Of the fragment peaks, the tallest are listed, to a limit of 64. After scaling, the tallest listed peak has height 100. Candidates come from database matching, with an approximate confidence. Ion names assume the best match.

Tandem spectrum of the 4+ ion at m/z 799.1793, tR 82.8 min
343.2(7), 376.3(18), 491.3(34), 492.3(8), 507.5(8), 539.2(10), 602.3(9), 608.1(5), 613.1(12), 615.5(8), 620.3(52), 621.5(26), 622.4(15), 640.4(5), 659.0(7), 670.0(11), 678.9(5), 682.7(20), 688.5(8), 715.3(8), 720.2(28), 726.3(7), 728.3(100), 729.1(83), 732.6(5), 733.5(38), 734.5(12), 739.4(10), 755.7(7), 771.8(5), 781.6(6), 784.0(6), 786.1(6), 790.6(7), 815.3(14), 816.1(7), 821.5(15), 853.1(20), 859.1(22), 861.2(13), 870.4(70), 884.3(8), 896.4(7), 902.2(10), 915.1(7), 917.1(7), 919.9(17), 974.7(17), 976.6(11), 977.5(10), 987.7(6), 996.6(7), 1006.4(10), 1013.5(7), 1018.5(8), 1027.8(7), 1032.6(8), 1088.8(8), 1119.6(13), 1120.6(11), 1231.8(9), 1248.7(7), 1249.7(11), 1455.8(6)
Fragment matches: 343.2 = b1, 376.3 = y1, 491.3 = y2, 492.3 = y2 isotope, 539.2 = b3, 602.3 = y3-H2O or y9++, 620.3 = y3, 640.4 = b4, 728.3 = b11++, 733.5 = y4, 734.5 = y4 isotope, 821.5 = y12++, 870.4 = y13++, 884.3 = b6, 915.1 = b14++, 919.9 = y14++, 976.6 = y15++, 987.7 = b15-H2O++, 1013.5 = b7, 1018.5 = y7, 1088.8 = b17++, 1455.8 = b11
Best match: [+229.1629]-IPVTDEEQTNVPYIYAIGDILEDK[+229.1629] [confident, 99%]
PTMs: a TMT 6/10/11-plex tag on the N-terminus and a TMT 6/10/11-plex tag on K24
Explained intensity: 47%
Protein's organism: Homo sapiens
Neutral mass: 3192.688 Da
Stretches of unproven order: P2-V3, D5-E6, Q8-T9, Y13-I14, Y15-I17, G18-I20

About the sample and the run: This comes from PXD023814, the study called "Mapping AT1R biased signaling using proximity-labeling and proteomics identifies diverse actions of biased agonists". Organism(s): Homo sapiens. Recorded for this sample: material: cells (streptavidin-enriched proximity-labeled proteins); genotype: doxycycline-inducible AT1R-APEX overexpression; extract: biotin-streptavidin enrichment; method: TMT multiplexed labeling, Orbitrap. Proteins were proteolysed with trypsin. Fragmented using CID. Fragment tolerance: 0.5 m/z.